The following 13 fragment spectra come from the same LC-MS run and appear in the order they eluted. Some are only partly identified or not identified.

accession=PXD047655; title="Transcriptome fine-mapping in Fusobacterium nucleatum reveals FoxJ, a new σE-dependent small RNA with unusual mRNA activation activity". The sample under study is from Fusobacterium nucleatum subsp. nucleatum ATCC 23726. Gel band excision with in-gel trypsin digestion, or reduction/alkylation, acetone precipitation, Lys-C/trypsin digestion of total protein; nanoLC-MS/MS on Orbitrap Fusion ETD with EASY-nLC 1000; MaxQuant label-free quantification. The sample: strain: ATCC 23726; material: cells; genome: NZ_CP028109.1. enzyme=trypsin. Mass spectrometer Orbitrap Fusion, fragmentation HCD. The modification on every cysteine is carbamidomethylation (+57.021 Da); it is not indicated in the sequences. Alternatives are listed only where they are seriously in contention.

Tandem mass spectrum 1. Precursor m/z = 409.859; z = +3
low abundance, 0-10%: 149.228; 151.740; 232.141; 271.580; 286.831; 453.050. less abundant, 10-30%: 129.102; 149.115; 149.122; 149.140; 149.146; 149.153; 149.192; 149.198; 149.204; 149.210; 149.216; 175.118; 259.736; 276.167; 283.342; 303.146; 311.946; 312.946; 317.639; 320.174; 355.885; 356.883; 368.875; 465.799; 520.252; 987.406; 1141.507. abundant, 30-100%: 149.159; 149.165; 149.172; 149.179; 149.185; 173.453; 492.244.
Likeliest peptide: YRAESESETR, 0.90
Marked peaks:
- 175.118: y(1)
- 276.167: y(2)
- 492.244: y(4)
- 320.174: b(2)
- 520.252: b(4)
- 303.146: b(2)-17

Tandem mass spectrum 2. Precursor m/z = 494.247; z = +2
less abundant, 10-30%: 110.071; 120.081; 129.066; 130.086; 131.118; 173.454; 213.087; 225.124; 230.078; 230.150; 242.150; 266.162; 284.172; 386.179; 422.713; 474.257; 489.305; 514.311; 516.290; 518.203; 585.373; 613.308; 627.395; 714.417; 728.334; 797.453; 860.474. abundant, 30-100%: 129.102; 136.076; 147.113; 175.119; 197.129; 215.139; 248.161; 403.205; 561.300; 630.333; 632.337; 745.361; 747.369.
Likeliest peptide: EIDNINNR, 0.98
Marked peaks:
- 175.119: y(1)
- 403.205: y(3)
- 516.290: y(4)
- 630.333: y(5)
- 745.361: y(6)
- 386.179: y(3)-17
- 613.308: y(5)-17
- 728.334: y(6)-17
- 225.124: b(2)-18
- 215.139: a(2)

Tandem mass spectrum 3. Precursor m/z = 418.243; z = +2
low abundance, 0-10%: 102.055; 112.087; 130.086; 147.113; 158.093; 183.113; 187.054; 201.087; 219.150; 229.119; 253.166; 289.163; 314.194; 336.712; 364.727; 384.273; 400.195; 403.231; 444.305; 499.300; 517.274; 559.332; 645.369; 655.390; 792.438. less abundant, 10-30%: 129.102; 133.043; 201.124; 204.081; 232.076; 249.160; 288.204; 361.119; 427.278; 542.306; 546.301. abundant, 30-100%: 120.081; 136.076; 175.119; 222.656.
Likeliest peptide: unknown

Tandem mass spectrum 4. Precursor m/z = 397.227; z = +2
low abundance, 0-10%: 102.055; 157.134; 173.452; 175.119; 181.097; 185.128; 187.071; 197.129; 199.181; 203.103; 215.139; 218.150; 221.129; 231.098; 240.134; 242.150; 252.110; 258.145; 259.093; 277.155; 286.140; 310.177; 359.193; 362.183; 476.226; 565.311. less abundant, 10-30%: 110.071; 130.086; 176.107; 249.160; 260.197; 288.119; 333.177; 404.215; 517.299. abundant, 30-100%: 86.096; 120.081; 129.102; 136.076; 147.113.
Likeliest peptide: YLLAGEK, 0.75
Marked peaks:
- 147.113: y(1)
- 333.177: y(3)
- 404.215: y(4)
- 517.299: y(5)
- 277.155: b(2)
- 129.102: y(1)-18
- 130.086: y(1)-17
- 258.145: y(2)-18
- 249.160: a(2)
- 157.134: int. LA-28
- 185.128: int. LA
- 187.071: int. GE
- 242.150: int. LAG
- 86.096: immonium L/I
- 102.055: immonium E
- 136.076: immonium Y

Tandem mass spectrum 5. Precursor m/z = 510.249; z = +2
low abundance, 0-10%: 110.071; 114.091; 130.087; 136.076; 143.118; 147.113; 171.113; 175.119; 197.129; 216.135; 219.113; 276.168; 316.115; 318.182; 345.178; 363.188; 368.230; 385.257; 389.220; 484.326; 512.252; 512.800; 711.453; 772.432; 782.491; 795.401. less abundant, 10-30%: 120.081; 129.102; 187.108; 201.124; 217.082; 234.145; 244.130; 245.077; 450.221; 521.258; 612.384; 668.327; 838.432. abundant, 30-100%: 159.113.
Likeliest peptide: LGEDVNMNK, 0.35
Marked peaks:
- 147.113: y(1)
- 171.113: b(2)
- 129.102: y(1)-18
- 130.087: y(1)-17
- 244.130: y(2)-17
- 143.118: a(2)

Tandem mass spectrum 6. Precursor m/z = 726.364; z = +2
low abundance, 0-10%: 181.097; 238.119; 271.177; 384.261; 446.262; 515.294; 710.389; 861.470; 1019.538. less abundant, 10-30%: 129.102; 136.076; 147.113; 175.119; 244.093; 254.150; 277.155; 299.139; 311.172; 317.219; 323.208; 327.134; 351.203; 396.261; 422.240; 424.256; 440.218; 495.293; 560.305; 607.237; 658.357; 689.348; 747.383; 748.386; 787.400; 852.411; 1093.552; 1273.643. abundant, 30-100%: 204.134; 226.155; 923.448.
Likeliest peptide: TIQLAMENEM[Oxidation]KK, 0.40; GYSLKSYTEAFGK as its M+1 isotope, 0.15
Marked peaks (top candidate):
- 147.113: y(1)
- 422.240: y(3)
- 658.357: b(6)
- 787.400: b(7)
- 129.102: y(1)-18

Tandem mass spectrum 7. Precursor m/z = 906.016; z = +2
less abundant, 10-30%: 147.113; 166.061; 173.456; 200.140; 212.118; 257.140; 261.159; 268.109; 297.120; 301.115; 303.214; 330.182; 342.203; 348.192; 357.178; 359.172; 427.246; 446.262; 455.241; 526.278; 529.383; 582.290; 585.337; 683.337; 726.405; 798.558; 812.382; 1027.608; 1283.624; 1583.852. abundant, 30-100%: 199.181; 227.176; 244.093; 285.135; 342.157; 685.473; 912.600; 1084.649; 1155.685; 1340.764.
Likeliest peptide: unidentified
Part of the spectrum fits: FHGIAPFNIETGNTYK, 2+, precursor 904.95. Ions: y(1) 147.113, b(2) 285.135, b(3) 342.157, b(4) 455.241, b(5) 526.278, y(5) 582.290, y(6) 683.337, y(7) 812.382, y(11) 1283.624

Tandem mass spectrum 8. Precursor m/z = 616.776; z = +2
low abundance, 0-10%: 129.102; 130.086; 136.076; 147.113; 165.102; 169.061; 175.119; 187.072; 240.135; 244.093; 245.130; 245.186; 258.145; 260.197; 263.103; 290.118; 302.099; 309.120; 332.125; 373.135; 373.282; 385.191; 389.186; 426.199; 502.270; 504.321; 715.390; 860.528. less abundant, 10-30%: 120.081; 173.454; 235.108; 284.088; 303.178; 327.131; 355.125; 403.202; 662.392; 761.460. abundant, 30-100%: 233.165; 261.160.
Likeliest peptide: no confident match
Part of the spectrum fits: EGDAVVSAMLIK, 2+, precursor 616.83. Ions: y(1) 147.113, b(2) 187.072, y(2) 260.197, b(3) 302.099, b(4) 373.135, y(3) 373.282, y(4) 504.321, y(6) 662.392, y(7) 761.460, y(8) 860.528

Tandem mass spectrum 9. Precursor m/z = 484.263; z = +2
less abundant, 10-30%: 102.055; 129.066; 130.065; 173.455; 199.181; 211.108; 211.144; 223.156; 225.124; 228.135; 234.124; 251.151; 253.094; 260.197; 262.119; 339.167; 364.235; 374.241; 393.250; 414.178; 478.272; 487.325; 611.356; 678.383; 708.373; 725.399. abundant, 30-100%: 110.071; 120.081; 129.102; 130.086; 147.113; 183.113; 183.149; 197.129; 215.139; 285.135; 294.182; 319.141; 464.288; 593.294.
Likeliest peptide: EINFGLFK, 0.90
Marked peaks:
- 147.113: y(1)
- 294.182: y(2)
- 464.288: y(4)
- 611.356: y(5)
- 725.399: y(6)
- 129.102: y(1)-18
- 130.086: y(1)-17
- 708.373: y(6)-17
- 225.124: b(2)-18
- 339.167: b(3)-18
- 102.055: a(1)
- 215.139: a(2)
- 319.141: int. NFG
- 120.081: immonium F

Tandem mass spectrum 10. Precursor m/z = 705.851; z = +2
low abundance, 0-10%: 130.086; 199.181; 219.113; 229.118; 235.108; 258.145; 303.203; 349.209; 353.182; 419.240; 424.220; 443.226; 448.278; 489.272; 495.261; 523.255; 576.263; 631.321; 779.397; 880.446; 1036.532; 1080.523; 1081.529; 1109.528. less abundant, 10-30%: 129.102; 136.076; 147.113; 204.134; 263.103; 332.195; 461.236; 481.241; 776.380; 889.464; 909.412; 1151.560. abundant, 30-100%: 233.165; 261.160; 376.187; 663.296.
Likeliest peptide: no reliable match

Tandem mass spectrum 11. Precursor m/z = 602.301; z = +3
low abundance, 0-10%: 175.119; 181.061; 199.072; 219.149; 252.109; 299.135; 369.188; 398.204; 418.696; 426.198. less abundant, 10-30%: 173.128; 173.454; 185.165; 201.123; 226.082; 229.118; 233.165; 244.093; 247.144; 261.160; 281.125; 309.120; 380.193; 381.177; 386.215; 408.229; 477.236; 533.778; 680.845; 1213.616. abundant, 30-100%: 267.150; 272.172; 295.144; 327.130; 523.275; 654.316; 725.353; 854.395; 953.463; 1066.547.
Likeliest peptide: not identified
Part of the spectrum fits: ENTVFFLVEAMHNPR, 3+, precursor 601.97. Ions: y(1) 175.119, b(2) 244.093, y(2) 272.172, y(3) 386.215, y(4) 523.275, y(5) 654.316, y(6) 725.353, y(7) 854.395, y(8) 953.463, y(9) 1066.547, y(10) 1213.616

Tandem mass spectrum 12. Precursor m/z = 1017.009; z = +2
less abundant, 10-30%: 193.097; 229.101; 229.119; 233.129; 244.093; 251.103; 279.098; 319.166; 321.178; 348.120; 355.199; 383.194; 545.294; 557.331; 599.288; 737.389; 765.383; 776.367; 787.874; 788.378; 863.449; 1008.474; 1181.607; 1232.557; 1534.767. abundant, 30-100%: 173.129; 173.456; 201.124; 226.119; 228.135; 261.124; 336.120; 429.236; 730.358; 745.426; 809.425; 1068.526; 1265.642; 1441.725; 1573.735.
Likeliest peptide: not identified

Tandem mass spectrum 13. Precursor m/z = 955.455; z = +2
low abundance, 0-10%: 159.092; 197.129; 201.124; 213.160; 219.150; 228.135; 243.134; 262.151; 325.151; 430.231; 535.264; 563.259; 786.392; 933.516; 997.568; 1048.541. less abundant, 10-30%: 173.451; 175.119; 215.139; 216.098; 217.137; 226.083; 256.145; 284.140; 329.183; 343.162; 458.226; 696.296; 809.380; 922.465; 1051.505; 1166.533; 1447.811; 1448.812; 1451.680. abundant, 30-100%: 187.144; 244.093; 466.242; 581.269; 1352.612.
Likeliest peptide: not identified